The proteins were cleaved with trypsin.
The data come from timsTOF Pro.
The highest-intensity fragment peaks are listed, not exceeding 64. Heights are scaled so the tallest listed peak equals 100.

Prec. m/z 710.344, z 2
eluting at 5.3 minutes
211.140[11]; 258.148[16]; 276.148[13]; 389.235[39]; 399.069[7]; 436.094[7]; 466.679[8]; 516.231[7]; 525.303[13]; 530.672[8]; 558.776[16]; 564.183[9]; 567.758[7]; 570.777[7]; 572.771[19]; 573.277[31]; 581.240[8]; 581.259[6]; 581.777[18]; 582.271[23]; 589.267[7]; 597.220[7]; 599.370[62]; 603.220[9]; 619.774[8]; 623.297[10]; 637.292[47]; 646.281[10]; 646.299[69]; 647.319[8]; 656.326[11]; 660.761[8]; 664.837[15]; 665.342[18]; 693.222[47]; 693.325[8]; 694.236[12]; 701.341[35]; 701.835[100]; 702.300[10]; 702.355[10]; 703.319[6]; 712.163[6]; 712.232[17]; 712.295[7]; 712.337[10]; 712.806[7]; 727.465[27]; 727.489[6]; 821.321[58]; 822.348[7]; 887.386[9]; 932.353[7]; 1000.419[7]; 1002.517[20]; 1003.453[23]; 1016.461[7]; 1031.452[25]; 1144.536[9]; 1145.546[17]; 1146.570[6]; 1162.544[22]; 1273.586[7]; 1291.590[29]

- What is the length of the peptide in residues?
  Length: 11 residues.

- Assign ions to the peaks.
  int. PL (211.140); y2 (276.148); y3 (389.235); int. C[+57.0215]C[+57.0215]D (436.094); b8^2+ (516.231); int. C[+57.0215]C[+57.0215]DK (564.183); b9^2+ (572.771); y9^2+ (581.777); y5 (599.370); b10^2+ (637.292); y10^2+ (646.299); b5 (693.222); parent-H2O^2+ (701.341); parent-NH3^2+ (701.835); y6 (727.465); b6 (821.321); y8 (1002.517); a8 (1003.453); b8 (1031.452); b9 (1144.536); y9 (1162.544); b10 (1273.586); y10 (1291.590)

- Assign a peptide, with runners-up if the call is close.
  KEC[+57.0215]C[+57.0215]DKPLLEK (confidence 0.99)

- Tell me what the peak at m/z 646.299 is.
  m/z 646.299 is labelled y10^2+, which refers to the last 10 residues (ECCDKPLLEK), charge 2+.

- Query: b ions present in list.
  b5, b6, b8, b9 and b10.

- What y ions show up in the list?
  y2, y3, y5, y6, y8, y9 and y10.